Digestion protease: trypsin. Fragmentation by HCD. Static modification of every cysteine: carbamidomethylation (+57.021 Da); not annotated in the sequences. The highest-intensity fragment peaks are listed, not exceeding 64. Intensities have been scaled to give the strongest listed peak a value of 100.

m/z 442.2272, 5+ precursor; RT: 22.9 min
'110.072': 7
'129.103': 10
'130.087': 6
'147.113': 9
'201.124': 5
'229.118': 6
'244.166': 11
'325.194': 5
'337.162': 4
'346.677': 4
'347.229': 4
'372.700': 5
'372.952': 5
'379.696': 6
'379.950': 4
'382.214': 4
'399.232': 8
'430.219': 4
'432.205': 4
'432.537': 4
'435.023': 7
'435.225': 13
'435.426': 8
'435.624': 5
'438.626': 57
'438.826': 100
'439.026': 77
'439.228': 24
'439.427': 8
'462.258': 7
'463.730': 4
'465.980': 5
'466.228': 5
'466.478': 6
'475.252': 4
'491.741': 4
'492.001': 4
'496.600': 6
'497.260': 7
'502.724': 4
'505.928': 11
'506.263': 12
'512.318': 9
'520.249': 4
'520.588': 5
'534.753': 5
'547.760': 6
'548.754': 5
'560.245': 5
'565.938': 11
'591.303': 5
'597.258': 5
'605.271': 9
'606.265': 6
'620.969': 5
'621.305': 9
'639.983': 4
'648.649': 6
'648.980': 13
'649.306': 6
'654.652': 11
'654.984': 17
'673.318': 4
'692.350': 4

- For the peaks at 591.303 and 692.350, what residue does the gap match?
  Peak-to-peak difference 101.047; matches threonine (T), residue mass 101.048.

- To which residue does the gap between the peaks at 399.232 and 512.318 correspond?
  For a gap of 113.086, the match is leucine or isoleucine (L/I), with residue mass 113.084.

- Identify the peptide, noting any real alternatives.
  * REILHNTEKEQHTEDTVK (prob. 99%)

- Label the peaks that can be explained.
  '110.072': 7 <imm H>
'129.103': 10 <y1-H2O>
'130.087': 6 <y1-NH3>
'147.113': 9 <y1>
'201.124': 5 <int(TV)>
'229.118': 6 <unassigned>
'244.166': 11 <unassigned>
'325.194': 5 <b5^2>
'337.162': 4 <unassigned>
'346.677': 4 <y6^2>
'347.229': 4 <y3>
'372.700': 5 <unassigned>
'372.952': 5 <unassigned>
'379.696': 6 <unassigned>
'379.950': 4 <unassigned>
'382.214': 4 <b6^2>
'399.232': 8 <b3>
'430.219': 4 <unassigned>
'432.205': 4 <unassigned>
'432.537': 4 <unassigned>
'435.023': 7 <unassigned>
'435.225': 13 <unassigned>
'435.426': 8 <unassigned>
'435.624': 5 <unassigned>
'438.626': 57 <precursor-H2O^5>
'438.826': 100 <precursor-NH3^5>
'439.026': 77 <precursor-NH3^5 isotope>
'439.228': 24 <precursor-NH3^5 2nd isotope>
'439.427': 8 <precursor-NH3^5 3rd isotope>
'462.258': 7 <y4>
'463.730': 4 <unassigned>
'465.980': 5 <unassigned>
'466.228': 5 <unassigned>
'466.478': 6 <unassigned>
'475.252': 4 <unassigned>
'491.741': 4 <unassigned>
'492.001': 4 <unassigned>
'496.600': 6 <unassigned>
'497.260': 7 <b8^2>
'502.724': 4 <unassigned>
'505.928': 11 <b12^3>
'506.263': 12 <b12^3 isotope>
'512.318': 9 <b4>
'520.249': 4 <y13^3>
'520.588': 5 <y13^3 isotope>
'534.753': 5 <y9-H2O^2>
'547.760': 6 <unassigned>
'548.754': 5 <unassigned>
'560.245': 5 <unassigned>
'565.938': 11 <y14^3>
'591.303': 5 <y5>
'597.258': 5 <unassigned>
'605.271': 9 <unassigned>
'606.265': 6 <unassigned>
'620.969': 5 <b15^3>
'621.305': 9 <b15^3 isotope>
'639.983': 4 <unassigned>
'648.649': 6 <unassigned>
'648.980': 13 <unassigned>
'649.306': 6 <unassigned>
'654.652': 11 <b16^3>
'654.984': 17 <b16^3 isotope>
'673.318': 4 <unassigned>
'692.350': 4 <y6>

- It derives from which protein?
  Leucine-rich repeat flightless-interacting protein 1 (LRRFIP1, Q32MZ4), residues 315 to 332.